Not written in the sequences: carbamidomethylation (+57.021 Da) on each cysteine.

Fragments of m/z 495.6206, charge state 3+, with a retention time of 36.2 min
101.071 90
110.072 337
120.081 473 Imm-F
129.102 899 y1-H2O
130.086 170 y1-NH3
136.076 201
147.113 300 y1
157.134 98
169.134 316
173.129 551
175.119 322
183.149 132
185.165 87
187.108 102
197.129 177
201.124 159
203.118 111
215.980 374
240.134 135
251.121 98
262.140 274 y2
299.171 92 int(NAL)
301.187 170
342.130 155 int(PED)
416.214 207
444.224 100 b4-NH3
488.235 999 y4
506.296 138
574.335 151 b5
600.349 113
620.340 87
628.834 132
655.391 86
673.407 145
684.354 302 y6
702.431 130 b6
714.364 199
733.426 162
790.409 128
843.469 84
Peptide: KFNALKVPVPEDK (99%)
Chemical formula: C69H113N17O19
Mass error: +0.1 ppm
Intensity explained: 45%
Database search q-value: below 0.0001
Stretches of unproven order: K1-L5, P8-V9, P10-E11

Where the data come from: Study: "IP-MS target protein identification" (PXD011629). Experimental condition: material: SDS-PAGE gel band of immunoprecipitate; treatment: immunoprecipitation with monoclonal antibody; extract: antibody pull-down, in-gel digest. Enzymatic digestion was performed using trypsin. How were the ions fragmented? By HCD.